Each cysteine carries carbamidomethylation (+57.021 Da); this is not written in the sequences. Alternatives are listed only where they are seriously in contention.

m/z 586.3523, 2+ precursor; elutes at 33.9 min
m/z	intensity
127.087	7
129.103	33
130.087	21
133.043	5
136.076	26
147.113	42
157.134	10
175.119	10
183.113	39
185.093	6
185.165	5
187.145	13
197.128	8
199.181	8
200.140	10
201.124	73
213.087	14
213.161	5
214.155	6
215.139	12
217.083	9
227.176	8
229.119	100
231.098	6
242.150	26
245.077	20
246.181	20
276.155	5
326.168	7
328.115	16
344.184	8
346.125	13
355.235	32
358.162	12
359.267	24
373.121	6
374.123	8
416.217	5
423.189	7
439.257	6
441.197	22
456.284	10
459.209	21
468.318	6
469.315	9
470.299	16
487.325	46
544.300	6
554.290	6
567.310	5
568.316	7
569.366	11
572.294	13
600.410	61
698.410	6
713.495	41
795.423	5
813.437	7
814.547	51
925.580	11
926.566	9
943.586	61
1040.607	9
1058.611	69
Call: LDETLIQIVK
Assignment confidence: secure, 99%
Calculated mass: 1170.6860 Da
Error: +3.5 ppm
Intensity explained: 84%
Bonds covered: 9 of 9
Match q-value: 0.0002
Residues whose order the peaks leave open: none
Marked peaks:
ion	m/z
y1-H2O	129.10
y1-NH3	130.09
y1	147.11
IV-CO internal	185.17
TL-CO internal	187.15
TL-H2O internal	197.13
LI-CO internal	199.18
a2	201.12
ET-H2O internal	213.09
IV internal	213.16
IQ-CO internal	214.16
TL internal	215.14
DE-CO internal	217.08
LI internal	227.18
b2	229.12
ET internal	231.10
IQ internal	242.15
DE internal	245.08
y2	246.18
DET-H2O internal	328.12
ETL internal	344.18
DET internal	346.13
LIQ internal	355.24
b3	358.16
y3	359.27
b4-H2O	441.20
TLIQ internal	456.28
b4	459.21
LIQI internal	468.32
y4-H2O	469.32
y4-NH3	470.30
y4	487.33
a5	544.30
b5	572.29
y5	600.41
y6	713.50
b7-H2O	795.42
b7	813.44
y7	814.55
y8-H2O	925.58
y8-NH3	926.57
y8	943.59
y9-H2O	1040.61
y9	1058.61

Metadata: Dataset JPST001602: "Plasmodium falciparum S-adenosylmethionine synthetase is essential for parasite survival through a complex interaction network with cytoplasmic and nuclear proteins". Sample conditions: organism: Plasmodium falciparum; strain: NF54; extract: streptavidin pull-down of biotinylated proteins; method: nanoLC-MS/MS Orbitrap Exploris 480 DDA positive mode. Digestion protease: trypsin. Peptides were fragmented with HCD.